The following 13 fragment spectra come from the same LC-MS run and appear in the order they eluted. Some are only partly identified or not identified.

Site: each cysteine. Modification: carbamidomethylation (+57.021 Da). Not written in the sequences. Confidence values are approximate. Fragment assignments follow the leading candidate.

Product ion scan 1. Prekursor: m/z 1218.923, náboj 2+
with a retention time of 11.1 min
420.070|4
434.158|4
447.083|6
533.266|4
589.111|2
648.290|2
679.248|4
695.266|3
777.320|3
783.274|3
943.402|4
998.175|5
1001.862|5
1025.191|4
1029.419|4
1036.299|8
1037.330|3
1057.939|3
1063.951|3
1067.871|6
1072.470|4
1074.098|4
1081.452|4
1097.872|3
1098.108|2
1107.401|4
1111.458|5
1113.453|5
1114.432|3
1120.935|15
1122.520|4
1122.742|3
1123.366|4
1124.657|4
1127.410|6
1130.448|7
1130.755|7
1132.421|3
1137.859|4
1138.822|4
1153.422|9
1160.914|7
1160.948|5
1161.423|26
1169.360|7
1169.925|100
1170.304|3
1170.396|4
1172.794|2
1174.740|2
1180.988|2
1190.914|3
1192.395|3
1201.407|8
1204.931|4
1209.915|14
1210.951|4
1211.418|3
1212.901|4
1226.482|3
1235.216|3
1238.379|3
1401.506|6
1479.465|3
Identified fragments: none
Proposed peptide: none found
Neutral mass: 2435.831 Da

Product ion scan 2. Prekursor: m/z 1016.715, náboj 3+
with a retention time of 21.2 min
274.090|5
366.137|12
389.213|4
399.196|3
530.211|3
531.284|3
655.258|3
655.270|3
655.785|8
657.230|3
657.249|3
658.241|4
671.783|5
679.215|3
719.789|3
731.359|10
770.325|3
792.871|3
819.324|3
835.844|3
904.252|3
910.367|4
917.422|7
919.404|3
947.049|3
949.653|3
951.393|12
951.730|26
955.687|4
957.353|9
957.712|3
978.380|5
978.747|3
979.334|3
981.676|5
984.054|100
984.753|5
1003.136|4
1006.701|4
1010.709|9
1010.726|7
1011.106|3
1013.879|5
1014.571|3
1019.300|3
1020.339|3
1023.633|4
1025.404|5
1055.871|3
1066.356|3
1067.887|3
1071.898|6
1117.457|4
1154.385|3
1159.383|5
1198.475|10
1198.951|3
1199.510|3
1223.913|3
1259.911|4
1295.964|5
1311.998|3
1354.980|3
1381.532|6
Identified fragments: {"y5": 389.21, "y7": 531.28, "y9": 731.36, "y11": 917.42, "b10²⁺": 655.27, "b11²⁺": 719.79, "b12²⁺": 770.33, "b16²⁺": 1066.36, "b18²⁺": 1159.38, "b19²⁺": 1223.91, "precursor-H3PO4³⁺": 984.05, "precursor-H2O³⁺": 1010.71}
Proposed peptide: LVEDERS[Phospho]DREETES[Phospho]S[Phospho]EGEEAAAGGGAK
Match probability: 0.50
Runners-up: LVEDERS[Phospho]DREET[Phospho]ES[Phospho]SEGEEAAAGGGAK, probability 0.10; LVEDERS[Phospho]DREET[Phospho]ESS[Phospho]EGEEAAAGGGAK, probability 0.05
The site of the modification is ambiguous.
Neutral mass: 3047.123 Da

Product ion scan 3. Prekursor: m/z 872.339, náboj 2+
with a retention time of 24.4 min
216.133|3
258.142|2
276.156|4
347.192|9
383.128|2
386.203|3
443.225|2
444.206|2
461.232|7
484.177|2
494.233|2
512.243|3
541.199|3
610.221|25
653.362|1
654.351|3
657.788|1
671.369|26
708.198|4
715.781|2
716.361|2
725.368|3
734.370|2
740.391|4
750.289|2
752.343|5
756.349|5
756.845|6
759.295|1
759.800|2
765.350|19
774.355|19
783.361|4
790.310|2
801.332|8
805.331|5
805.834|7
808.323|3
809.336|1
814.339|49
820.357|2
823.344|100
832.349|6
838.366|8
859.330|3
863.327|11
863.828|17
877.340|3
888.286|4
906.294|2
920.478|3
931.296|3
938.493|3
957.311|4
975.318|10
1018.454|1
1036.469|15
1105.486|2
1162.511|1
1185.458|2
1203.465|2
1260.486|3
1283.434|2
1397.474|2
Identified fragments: {"y2": 276.16, "y3": 347.19, "y4": 461.23, "y6": 671.37, "y7": 838.37, "y9": 1036.47, "y10": 1203.47, "y11": 1260.49, "b2": 216.13, "b3": 383.13, "b4": 484.18, "b5": 541.20, "b6": 708.20, "b8": 906.29, "b11": 1283.43, "b12": 1397.47, "y2-H2O": 258.14, "y4-NH3": 444.21, "y6-H2O": 653.36, "y6-NH3": 654.35, "y7-H3PO4": 740.39, "y7-H2O": 820.36, "y9-H3PO4": 938.49, "y9-H2O": 1018.45, "y10-H3PO4": 1105.49, "y11-H3PO4": 1162.51, "y13-H3PO4²⁺": 715.78, "y14-H3PO4²⁺": 759.30, "b4-H3PO4": 386.20, "b5-H3PO4": 443.23, "b6-H3PO4": 610.22, "b8-H3PO4": 808.32, "b8-H2O": 888.29, "b9-H3PO4": 975.32, "b11-H3PO4": 1185.46, "b14-H3PO4²⁺": 750.29, "precursor-H3PO4²⁺": 823.34, "precursor-H2O²⁺": 863.33, "precursor-NH3²⁺": 863.83, "y14-H3PO4²⁺ M+1": 759.80}
Proposed peptide: KSS[Phospho]TGS[Phospho]PTS[Phospho]PLNAEK
Match probability: 0.80
Runners-up: KSST[Phospho]GS[Phospho]PTS[Phospho]PLNAEK, probability 0.15; KS[Phospho]STGS[Phospho]PTS[Phospho]PLNAEK, probability 0.05
The site of the modification is ambiguous.
Neutral mass: 1742.663 Da

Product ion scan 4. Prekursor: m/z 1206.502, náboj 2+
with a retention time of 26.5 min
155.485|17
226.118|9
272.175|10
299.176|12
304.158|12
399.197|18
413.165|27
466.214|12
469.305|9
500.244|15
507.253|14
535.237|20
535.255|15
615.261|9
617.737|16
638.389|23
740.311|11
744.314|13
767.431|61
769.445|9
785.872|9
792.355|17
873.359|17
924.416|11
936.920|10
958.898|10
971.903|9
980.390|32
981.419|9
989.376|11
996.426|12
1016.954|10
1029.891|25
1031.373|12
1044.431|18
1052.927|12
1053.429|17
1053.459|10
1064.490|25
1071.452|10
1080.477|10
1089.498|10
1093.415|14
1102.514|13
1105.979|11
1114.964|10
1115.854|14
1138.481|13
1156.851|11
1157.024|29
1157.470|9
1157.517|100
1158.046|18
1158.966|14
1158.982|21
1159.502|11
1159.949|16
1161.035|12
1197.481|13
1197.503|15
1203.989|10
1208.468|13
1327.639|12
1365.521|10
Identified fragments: {"y3": 399.20, "y4": 500.24, "y5": 615.26, "y6": 744.31, "y7": 873.36, "y18²⁺": 1093.42, "b6": 638.39, "b7": 767.43, "b18²⁺": 1071.45, "y10-H2O²⁺": 617.74, "y17-H3PO4²⁺": 980.39, "y18-H3PO4²⁺": 1044.43, "b14-H3PO4²⁺": 785.87, "precursor-H3PO4²⁺": 1157.52, "precursor-H2O²⁺": 1197.50, "int PGEE": 413.17}
Proposed peptide: LLKPGEEPS[Phospho]EYTDEEDTKDH
Match probability: 0.75
Runners-up: LLKPGEEPSEYT[Phospho]DEEDTKDH, probability 0.20
The site of the modification is ambiguous.
Neutral mass: 2410.989 Da

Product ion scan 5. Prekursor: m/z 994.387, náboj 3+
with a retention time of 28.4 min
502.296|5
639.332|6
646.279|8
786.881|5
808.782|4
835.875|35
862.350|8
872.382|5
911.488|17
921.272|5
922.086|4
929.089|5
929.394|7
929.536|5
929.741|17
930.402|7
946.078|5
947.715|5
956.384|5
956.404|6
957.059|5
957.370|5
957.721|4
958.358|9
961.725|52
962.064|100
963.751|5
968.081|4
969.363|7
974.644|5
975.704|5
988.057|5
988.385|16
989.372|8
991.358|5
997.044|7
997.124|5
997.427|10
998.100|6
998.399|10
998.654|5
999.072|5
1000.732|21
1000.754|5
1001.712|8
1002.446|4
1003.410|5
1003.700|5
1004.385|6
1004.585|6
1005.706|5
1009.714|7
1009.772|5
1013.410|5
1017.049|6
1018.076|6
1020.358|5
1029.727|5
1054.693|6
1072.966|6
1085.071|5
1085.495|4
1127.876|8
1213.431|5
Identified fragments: {"y4": 502.30, "y8": 911.49, "y12²⁺": 639.33, "y15²⁺": 835.88, "b6": 646.28, "b8": 862.35, "b20²⁺": 1127.88, "y15-H3PO4²⁺": 786.88, "b11-H3PO4": 1213.43, "precursor-H3PO4³⁺": 961.73, "precursor-H2O³⁺": 988.39, "precursor-H3PO4³⁺ M+1": 962.06}
Proposed peptide: SRDESASETS[Phospho]T[Phospho]PS[Phospho]EHSAAPSPQVEVR
Match probability: 0.25
Runners-up: SRDESASETS[Phospho]T[Phospho]PSEHS[Phospho]AAPSPQVEVR, probability 0.15; SRDESASET[Phospho]ST[Phospho]PS[Phospho]EHSAAPSPQVEVR, probability 0.15; SRDESASET[Phospho]ST[Phospho]PSEHS[Phospho]AAPSPQVEVR, probability 0.10
The site of the modification is ambiguous.
Neutral mass: 2980.139 Da

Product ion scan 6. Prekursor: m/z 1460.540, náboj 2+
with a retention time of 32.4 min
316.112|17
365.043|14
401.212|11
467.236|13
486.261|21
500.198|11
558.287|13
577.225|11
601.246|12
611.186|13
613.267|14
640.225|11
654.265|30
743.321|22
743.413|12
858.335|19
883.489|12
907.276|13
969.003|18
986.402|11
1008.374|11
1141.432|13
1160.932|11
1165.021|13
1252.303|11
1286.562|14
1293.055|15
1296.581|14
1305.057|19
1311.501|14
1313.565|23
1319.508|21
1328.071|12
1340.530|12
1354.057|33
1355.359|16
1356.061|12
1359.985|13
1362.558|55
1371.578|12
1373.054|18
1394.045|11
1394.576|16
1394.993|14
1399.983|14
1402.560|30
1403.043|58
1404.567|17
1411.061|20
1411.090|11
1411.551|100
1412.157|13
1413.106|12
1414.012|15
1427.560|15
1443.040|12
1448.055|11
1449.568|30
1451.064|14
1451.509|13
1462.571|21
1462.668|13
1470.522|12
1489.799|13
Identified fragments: {"y7": 1008.37, "y11": 1394.58, "b5": 500.20, "b6": 601.25, "b8": 743.32, "b9": 858.34, "b10": 986.40, "y4-H3PO4": 486.26, "y6-H3PO4": 743.41, "y11-H3PO4": 1296.58, "y23-H3PO4²⁺": 1319.51, "y23-NH3²⁺": 1359.99, "b7-H2O": 654.27, "precursor-H3PO4²⁺": 1411.55, "int DEA": 316.11}
Proposed peptide: SPDEATAADQES[Phospho]EDDLSAS[Phospho]RTS[Phospho]LER
Match probability: 0.30
Runners-up: SPDEATAADQES[Phospho]EDDLS[Phospho]ASRTS[Phospho]LER, probability 0.20; SPDEATAADQES[Phospho]EDDLSASRT[Phospho]S[Phospho]LER, probability 0.10; SPDEATAADQES[Phospho]EDDLSAS[Phospho]RT[Phospho]SLER, probability 0.10
The site of the modification is ambiguous.
Neutral mass: 2919.065 Da

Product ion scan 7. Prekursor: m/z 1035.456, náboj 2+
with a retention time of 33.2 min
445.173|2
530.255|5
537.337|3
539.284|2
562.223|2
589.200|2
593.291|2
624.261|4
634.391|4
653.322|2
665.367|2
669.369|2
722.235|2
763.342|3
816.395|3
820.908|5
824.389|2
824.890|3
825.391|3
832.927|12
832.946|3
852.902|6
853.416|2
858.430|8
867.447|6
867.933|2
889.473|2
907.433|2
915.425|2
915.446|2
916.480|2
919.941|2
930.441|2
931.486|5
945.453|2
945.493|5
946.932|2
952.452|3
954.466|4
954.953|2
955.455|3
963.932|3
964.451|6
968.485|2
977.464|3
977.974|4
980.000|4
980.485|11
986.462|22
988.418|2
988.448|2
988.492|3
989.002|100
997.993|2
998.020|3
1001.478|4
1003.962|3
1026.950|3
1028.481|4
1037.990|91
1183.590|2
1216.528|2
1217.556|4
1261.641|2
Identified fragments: {"y7": 669.37, "y8": 816.40, "y9": 930.44, "y10": 1001.48, "y12": 1261.64, "b6-H2O": 589.20}
Proposed peptide: S[Phospho]PTGPSNSFLANM[Oxidation]GGTVAHK as its M+1 isotope
Match probability: 0.65
Runners-up: SPTGPSNS[Phospho]FLANM[Oxidation]GGTVAHK as its M+1 isotope, probability 0.05
The site of the modification is ambiguous.
Neutral mass: 2068.897 Da (M+1 peak)

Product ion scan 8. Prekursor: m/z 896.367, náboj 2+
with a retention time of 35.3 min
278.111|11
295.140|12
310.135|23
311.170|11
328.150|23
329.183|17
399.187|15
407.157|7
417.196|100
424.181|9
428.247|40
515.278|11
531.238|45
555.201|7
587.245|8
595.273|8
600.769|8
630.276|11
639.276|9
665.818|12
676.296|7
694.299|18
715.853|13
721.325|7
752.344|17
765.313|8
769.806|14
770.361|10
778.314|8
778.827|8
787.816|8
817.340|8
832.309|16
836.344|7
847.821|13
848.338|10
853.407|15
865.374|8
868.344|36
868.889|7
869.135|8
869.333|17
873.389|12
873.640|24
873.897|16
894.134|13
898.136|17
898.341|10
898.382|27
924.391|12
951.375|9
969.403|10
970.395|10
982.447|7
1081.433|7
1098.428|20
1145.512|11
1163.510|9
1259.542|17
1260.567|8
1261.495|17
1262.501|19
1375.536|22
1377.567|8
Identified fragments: {"y4": 417.20, "y5": 531.24, "y6": 694.30, "y8": 924.39, "b3": 329.18, "b4": 428.25, "b5": 515.28, "b8": 868.34, "b10": 1098.43, "b11": 1261.50, "b12": 1375.54, "y4-H2O": 399.19, "y6-H2O": 676.30, "b3-H2O": 311.17, "b8-H3PO4": 770.36, "b9-H2O": 951.38, "b11-H3PO4": 1163.51, "int YN": 278.11, "int PTE": 328.15, "int EYN": 407.16, "b11 M+1": 1262.50}
Proposed peptide: ISQVSS[Phospho]GETEYNPTEA
Match probability: 0.95
Monoisotopic mass: 1790.7248 Da | Neutral mass: 1790.719 Da

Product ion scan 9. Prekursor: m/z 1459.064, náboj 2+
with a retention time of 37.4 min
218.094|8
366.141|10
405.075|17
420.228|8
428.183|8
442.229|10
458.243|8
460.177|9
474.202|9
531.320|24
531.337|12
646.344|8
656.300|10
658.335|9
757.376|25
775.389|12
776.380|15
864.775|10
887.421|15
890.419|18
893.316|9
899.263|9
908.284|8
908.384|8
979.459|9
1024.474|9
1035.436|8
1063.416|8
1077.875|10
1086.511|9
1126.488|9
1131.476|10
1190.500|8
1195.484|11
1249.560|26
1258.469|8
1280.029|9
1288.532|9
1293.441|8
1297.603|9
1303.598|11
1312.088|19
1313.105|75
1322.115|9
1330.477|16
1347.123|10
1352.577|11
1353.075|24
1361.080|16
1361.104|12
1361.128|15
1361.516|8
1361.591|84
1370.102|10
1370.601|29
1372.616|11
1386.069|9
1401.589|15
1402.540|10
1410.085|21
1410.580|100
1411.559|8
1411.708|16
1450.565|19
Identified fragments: {"y4": 531.32, "y5": 646.34, "y6": 775.39, "y7": 890.42, "b4": 460.18, "b8": 887.42, "b9": 1024.47, "b12": 1411.71, "y6-H2O": 757.38, "y22-H3PO4²⁺": 1353.08, "a2": 218.09, "precursor-H3PO4²⁺": 1410.09, "precursor-NH3²⁺": 1450.57, "int DLVN": 442.23}
Proposed peptide: NMVDLVNTHHLHS[Phospho]S[Phospho]S[Phospho]DDEDDRLK
Match probability: 0.75
Neutral mass: 2916.113 Da

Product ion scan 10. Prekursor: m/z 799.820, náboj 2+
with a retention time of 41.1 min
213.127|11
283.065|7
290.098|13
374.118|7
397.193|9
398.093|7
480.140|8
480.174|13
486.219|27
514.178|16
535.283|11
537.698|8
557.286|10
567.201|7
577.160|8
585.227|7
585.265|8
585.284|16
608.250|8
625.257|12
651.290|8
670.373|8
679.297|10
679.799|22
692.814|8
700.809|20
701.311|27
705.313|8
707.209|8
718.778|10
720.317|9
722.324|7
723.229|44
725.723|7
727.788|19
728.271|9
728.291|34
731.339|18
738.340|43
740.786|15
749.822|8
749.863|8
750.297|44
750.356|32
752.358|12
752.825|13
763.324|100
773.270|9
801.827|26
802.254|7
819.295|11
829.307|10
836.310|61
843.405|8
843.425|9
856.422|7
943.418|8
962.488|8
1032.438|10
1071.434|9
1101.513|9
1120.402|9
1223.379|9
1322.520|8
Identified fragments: {"y4": 480.17, "y5": 567.20, "y7": 763.32, "b6": 723.23, "b7": 836.31, "b9": 1032.44, "b5-H2O": 577.16, "b6-H3PO4": 625.26, "b7-H3PO4": 738.34, "b7-NH3": 819.30, "int SSD": 290.10, "int PVSSD": 486.22, "int PVSSDV": 585.28}
Proposed peptide: NDS[Phospho]PTQIPVSSDVC
Match probability: 0.55
Runners-up: NDSPT[Phospho]QIPVSSDVC, probability 0.10
The site of the modification is ambiguous.
Neutral mass: 1597.625 Da

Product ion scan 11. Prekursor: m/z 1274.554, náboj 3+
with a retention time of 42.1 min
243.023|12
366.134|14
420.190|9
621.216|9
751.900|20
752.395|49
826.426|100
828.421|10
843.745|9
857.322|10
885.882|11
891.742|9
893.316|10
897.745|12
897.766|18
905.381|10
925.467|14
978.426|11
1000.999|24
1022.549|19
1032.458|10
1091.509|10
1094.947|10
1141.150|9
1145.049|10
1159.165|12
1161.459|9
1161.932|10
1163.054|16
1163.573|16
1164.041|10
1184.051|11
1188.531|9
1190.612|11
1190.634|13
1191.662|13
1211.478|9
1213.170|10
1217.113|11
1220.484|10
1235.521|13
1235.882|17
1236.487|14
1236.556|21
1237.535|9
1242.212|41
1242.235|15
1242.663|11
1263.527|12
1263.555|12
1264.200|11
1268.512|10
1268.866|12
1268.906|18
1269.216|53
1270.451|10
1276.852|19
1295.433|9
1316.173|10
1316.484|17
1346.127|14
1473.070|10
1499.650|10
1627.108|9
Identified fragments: none
Proposed peptide: none found
Neutral mass: 3820.640 Da

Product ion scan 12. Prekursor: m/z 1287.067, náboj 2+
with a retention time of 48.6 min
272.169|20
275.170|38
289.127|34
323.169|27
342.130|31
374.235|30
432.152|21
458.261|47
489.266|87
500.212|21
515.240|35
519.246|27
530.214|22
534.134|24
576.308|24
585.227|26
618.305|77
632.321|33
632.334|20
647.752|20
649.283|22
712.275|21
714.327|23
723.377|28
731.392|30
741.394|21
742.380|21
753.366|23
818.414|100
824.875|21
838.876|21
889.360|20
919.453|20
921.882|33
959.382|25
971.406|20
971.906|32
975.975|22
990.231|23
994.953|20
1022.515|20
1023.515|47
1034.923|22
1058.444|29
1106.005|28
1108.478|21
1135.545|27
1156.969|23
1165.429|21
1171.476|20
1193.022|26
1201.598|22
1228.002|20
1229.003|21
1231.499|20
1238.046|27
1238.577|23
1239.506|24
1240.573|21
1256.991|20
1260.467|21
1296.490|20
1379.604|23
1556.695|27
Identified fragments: {"y2": 275.17, "y3": 374.24, "y4": 489.27, "y5": 618.31, "y6": 731.39, "y7": 818.41, "y9": 1022.52, "y17²⁺": 971.41, "y19²⁺": 1058.44, "b5": 458.26, "b7": 632.32, "b12²⁺": 647.75, "b18²⁺": 921.88, "y14-NH3²⁺": 753.37, "int HS[Phospho]DN": 534.13, "y17²⁺ M+1": 971.91}
Proposed peptide: SSALVSSHS[Phospho]DNESLGGFSIEDVQK
Match probability: 0.60
Runners-up: SSALVSSHSDNES[Phospho]LGGFSIEDVQK, probability 0.20
The site of the modification is ambiguous.
Neutral mass: 2572.119 Da

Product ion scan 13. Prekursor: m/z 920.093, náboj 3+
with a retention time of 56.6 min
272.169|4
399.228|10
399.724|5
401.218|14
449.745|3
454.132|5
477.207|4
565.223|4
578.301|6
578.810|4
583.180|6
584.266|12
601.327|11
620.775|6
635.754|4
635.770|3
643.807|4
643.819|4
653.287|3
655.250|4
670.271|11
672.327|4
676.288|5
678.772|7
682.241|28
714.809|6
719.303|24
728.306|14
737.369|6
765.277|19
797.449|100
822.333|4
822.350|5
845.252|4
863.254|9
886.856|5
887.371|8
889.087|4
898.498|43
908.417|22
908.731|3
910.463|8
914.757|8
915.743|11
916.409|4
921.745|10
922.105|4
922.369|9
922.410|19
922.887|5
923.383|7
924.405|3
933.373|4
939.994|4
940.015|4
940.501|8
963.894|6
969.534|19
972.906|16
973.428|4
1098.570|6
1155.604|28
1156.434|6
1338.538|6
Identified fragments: {"y2": 272.17, "y3": 401.22, "y5": 601.33, "y7": 797.45, "y7²⁺": 399.23, "y8": 898.50, "y8²⁺": 449.75, "y9": 969.53, "y10": 1098.57, "y11": 1155.60, "y11²⁺": 578.30, "b4": 454.13, "b5": 583.18, "b6": 682.24, "b7": 863.25, "b10": 1156.43, "b6-H3PO4": 584.27, "b7-H3PO4": 765.28, "b7-H2O": 845.25, "b12-H2O": 1338.54}
Proposed peptide: TNS[Phospho]AEVT[Phospho]PPVLSVM[Oxidation]GEATPVSIEPR as its M+1 isotope
Match probability: 0.60
Runners-up: T[Phospho]NSAEVT[Phospho]PPVLSVM[Oxidation]GEATPVSIEPR as its M+1 isotope, probability 0.40
The site of the modification is ambiguous.
Neutral mass: 2757.257 Da (M+1 peak)

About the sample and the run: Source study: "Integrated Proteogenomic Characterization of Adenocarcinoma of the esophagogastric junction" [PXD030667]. This one is from Homo sapiens. Digestion of the proteins employed trypsin. Spectra from autoflex.